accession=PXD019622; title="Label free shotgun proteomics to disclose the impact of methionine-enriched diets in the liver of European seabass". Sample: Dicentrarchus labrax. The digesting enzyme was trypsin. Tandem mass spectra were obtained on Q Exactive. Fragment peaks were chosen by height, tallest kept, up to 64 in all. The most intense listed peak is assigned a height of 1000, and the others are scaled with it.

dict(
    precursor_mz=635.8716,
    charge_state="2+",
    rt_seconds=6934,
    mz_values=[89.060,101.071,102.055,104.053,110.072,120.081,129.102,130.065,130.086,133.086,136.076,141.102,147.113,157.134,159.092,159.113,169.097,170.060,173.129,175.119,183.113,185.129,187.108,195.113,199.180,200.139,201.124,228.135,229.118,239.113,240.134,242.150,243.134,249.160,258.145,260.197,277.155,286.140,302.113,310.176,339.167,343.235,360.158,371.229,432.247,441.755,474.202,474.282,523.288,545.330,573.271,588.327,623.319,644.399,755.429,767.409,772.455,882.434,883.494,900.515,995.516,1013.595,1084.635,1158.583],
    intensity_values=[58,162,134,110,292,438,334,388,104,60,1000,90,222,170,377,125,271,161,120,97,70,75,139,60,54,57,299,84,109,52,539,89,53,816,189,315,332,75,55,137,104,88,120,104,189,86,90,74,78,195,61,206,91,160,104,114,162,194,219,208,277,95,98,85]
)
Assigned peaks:
101.071: immonium Q
129.102: y1-H2O
130.086: y1-NH3
147.113: y1
159.113: a2
169.097: b2-H2O
187.108: b2
240.134: b3-H2O
258.145: b3
260.197: y2
286.140: int(LGD)
343.235: a4
371.229: b4
432.247: y4
441.755: y8-H2O++
545.330: y5
644.399: y6
755.429: y7-NH3
772.455: y7
883.494: y8-NH3
900.515: y8
1013.595: y9
1084.635: y10
Call: VSAIQQVLGDLK
Match probability: 0.99
Next best: none
Modifications: none | Intensity explained: 36% | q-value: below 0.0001